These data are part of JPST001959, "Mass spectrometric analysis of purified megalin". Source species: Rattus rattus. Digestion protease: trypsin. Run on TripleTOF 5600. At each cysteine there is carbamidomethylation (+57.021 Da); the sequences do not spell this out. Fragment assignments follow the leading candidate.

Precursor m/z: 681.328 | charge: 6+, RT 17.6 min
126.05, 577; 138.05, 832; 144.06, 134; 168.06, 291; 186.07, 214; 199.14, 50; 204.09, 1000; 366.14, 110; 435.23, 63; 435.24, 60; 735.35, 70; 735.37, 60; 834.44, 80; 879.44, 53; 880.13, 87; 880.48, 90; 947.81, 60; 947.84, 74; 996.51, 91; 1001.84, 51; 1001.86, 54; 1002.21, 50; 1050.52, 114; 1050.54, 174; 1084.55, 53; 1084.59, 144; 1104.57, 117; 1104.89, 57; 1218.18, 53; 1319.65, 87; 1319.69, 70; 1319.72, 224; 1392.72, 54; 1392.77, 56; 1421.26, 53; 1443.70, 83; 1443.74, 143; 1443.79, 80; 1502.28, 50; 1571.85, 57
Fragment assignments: {"y(5)": 735.35, "y(6)": 834.44, "y(8)": 1084.59, "y(11)": 1443.74, "oxonium HexNAc fragment": 138.05, "oxonium HexNAc fragment": 144.06, "oxonium HexNAc-2H2O": 168.06, "oxonium HexNAc-H2O": 186.07, "oxonium HexNAc": 204.09, "oxonium HexHexNAc": 366.14, "Y1 3+": 880.13, "Y2 3+": 947.81, "Y2+Fuc 3+": 996.51, "Y3 3+": 1001.84, "Y1 2+": 1319.69, "Y1+Fuc 2+": 1392.72, "Y3 2+": 1502.28}
Match: VVLVN[Glycan:HexNAc5Hex3Fuc1]TTHKPFDIHVYHPYR
Estimated probability: 90%
Competing matches: none
PTMs: an N-glycan of composition HexNAc5Hex3Fuc1 on N5
Explained intensity: 60%
Cleavages seen: 4 of 19
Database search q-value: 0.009
Order not shown by the fragments: V1-K9, P10-D12, I13-H14, Y16-R20